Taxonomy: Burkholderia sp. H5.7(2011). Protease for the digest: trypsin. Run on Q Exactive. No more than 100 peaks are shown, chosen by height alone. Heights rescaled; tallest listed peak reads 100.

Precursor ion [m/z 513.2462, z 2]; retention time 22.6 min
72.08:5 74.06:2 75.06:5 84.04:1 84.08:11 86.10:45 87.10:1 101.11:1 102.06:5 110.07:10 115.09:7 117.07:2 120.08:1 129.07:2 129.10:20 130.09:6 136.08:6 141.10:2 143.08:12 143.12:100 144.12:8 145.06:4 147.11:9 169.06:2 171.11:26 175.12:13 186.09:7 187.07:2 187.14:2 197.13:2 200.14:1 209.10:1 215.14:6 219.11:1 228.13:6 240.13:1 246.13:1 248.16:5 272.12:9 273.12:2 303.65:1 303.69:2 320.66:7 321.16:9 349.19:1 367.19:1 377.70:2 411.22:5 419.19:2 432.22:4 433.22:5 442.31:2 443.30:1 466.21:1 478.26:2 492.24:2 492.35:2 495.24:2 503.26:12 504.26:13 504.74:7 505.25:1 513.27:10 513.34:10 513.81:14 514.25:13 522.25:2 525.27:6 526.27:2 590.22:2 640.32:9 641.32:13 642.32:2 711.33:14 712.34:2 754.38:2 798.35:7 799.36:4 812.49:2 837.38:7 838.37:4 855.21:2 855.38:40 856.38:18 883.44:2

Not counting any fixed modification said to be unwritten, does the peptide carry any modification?
No, nothing to report.

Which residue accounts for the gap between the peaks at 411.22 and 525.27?
The spacing comes out at 114.05. That corresponds to asparagine (N), residue mass 114.04.

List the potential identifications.
GLGSGENYTK, 0.99

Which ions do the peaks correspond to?
m/z 143.12: a2
m/z 86.10: L/I immonium
m/z 855.38: y8
m/z 171.11: b2
m/z 129.10: y1-H2O
m/z 856.38: y8 13C
m/z 711.33: y6
m/z 84.08: K-NH3 immonium
m/z 147.11: y1
m/z 144.12: a2 13C
m/z 504.74: precursor-NH3++
m/z 837.38: y8-H2O
m/z 798.35: y7
m/z 525.27: y4
m/z 228.13: b3
m/z 130.09: y1-NH3
m/z 136.08: Y immonium
m/z 248.16: y2
m/z 411.22: y3
m/z 102.06: E immonium
m/z 145.06: int GS
m/z 419.19: y8-H2O++
m/z 74.06: T immonium
m/z 712.34: y6 13C
m/z 117.07: int GS-CO
m/z 169.06: int GE-H2O
m/z 526.27: y4 13C
m/z 187.07: int GE
m/z 87.10: L/I immonium 13C
m/z 200.14: a3
m/z 84.04: E-H2O immonium
m/z 101.11: K immonium